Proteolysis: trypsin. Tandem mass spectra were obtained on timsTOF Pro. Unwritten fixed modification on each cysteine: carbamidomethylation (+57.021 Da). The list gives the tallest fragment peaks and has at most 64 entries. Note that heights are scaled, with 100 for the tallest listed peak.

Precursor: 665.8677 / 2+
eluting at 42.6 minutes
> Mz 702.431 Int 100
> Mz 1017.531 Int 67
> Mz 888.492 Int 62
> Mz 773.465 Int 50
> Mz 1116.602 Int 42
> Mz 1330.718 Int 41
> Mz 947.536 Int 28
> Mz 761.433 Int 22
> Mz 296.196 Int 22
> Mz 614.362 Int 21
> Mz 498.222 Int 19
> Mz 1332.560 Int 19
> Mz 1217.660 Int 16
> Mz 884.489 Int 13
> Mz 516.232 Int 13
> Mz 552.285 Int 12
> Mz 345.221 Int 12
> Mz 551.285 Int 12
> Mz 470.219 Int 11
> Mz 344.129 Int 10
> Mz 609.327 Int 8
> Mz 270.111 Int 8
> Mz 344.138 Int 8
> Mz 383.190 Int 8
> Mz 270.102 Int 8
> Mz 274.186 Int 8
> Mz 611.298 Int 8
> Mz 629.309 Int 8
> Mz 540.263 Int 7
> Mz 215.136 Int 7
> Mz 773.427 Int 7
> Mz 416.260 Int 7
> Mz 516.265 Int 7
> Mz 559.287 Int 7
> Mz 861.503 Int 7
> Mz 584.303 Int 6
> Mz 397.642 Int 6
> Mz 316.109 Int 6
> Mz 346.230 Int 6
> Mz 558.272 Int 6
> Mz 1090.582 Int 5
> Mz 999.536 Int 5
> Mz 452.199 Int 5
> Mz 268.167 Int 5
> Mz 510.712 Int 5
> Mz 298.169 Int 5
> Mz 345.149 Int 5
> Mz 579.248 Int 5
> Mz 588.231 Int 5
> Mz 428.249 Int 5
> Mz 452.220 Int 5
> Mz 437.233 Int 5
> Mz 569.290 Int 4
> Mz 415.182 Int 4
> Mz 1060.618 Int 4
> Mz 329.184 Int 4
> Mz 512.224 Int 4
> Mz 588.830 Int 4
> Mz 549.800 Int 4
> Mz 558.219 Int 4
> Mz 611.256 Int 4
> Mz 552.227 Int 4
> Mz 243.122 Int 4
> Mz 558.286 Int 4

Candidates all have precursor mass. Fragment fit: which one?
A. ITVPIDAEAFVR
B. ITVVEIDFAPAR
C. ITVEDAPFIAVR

Option: C; peptide: ITVEDAPFIAVR. Series b and y, matched ions: 6 for A, 5 for B and 12 for C.

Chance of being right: 0.99
Fragment ions: 274.186 -> y2, 345.221 -> y3, 702.431 -> y6, 773.465 -> y7, 888.492 -> y8, 1017.531 -> y9, 1116.602 -> y10, 1217.660 -> y11, 609.327 -> y11^2, 215.136 -> b2, 558.272 -> b5, 629.309 -> b6, 999.536 -> y9-H2O, 549.800 -> y10-H2O^2, 296.196 -> b3-H2O, 540.263 -> b5-H2O, 611.298 -> b6-H2O, 415.182 -> int VEDA